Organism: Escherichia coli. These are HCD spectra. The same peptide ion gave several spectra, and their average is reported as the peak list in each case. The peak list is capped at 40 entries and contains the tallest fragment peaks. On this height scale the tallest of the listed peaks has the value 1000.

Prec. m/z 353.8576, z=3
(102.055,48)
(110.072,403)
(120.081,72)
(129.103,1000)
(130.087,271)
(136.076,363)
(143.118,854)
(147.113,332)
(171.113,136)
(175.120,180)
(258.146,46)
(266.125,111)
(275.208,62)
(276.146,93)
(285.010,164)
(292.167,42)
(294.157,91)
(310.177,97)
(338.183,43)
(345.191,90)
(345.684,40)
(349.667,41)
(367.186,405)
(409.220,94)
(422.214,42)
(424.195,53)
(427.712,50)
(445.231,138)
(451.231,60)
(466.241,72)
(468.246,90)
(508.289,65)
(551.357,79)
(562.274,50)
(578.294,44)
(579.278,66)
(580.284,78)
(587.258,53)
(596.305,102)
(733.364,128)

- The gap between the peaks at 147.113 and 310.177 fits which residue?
  Subtraction gives 163.064, which matches the residue mass of tyrosine (Y) (163.063).

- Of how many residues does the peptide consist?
  10 residues long.

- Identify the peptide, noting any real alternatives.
  - AVGVHQSAYK, 0.99

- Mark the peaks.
  H immonium at 110.072, y1-H2O at 129.103, y1-NH3 at 130.087, Y immonium at 136.076, a2 at 143.118, y1 at 147.113, b2 at 171.113, int HQ at 266.125, y2-H2O at 292.167, int GVH at 294.157, y2 at 310.177, y6++ at 367.186, int GVHQ at 422.214, int HQSA at 424.195, y8++ at 445.231, y4 at 468.246, y5-H2O at 578.294, y5-NH3 at 579.278, y5 at 596.305, y6 at 733.364